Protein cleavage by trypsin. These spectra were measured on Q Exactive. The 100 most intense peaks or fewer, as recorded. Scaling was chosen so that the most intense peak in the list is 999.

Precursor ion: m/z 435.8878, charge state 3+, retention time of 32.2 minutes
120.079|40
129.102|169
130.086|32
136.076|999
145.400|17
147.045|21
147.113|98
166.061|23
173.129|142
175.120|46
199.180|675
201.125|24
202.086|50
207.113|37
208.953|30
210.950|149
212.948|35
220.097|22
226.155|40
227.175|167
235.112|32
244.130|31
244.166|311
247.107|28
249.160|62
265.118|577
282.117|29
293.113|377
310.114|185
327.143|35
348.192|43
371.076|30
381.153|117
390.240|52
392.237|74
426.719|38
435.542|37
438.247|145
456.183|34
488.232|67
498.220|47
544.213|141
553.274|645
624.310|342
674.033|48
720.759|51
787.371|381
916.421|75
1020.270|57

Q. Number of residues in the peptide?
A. It has 11 residues.

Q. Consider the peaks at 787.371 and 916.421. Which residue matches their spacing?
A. Subtraction gives 129.050, which matches the residue mass of glutamate (E) (129.043).

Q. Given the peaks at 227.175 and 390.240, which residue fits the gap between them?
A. gap=163.065; residue=tyrosine (Y); residue mass=163.063

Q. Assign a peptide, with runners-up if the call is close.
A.
  LIYEYAN(+0.98)GHPK | 99%

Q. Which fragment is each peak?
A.
mz,ion
129.102,y1-H2O
130.086,y1-NH3
136.076,imm Y
147.113,y1
199.180,a2
226.155,y2-H2O
227.175,b2
244.166,y2
265.118,int YE-CO
293.113,int YE
310.114,int N(+0.98)GH
381.153,int AN(+0.98)GH
390.240,b3
438.247,y4
553.274,y5
624.310,y6
787.371,y7
916.421,y8

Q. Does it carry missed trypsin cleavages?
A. There are none.

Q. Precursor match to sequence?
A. Computed m/z 435.8873, giving +1.1 ppm error.

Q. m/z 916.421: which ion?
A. m/z 916.421: y8, the last 8 residues (EYANGHPK), charge 1+.